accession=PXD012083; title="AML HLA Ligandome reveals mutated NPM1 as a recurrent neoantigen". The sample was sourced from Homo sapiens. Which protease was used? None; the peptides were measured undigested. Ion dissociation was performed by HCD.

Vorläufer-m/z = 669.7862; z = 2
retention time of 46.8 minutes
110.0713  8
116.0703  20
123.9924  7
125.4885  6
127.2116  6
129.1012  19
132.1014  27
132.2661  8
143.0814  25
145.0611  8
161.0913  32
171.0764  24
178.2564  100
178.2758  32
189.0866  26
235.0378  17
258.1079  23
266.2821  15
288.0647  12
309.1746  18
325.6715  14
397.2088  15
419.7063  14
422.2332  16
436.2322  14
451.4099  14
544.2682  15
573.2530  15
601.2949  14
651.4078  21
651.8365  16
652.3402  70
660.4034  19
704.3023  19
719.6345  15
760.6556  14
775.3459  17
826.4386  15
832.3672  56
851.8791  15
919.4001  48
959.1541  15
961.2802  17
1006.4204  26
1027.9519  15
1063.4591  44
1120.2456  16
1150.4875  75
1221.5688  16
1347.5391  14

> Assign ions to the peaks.
397.2088: y3 | 544.2682: y4 | 601.2949: y5 | 704.3023: y6 | 775.3459: y7 | 832.3672: y8 | 919.4001: y9 | 1006.4204: y10 | 1063.4591: y11 | 1150.4875: y12 | 189.0866: b2 | 129.1012: y1-H2O | 171.0764: b2-H2O | 258.1079: b3-H2O | 161.0913: a2

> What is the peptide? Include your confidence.
STSGSSGACGFSYK
Conf.: 0.99
Other candidates: none close

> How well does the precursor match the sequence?
The error is +1.5 ppm, given a calculated m/z of 669.7852.

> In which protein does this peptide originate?
Melanoma-associated antigen D2 (MAGED2, Q9UNF1), residues 593 to 606.

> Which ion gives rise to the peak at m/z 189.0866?
It is b2 at m/z 189.0866: the first 2 residues (ST), charge 1+.

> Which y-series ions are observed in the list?
y3, y4, y5, y6, y7, y8, y9, y10, y11 and y12.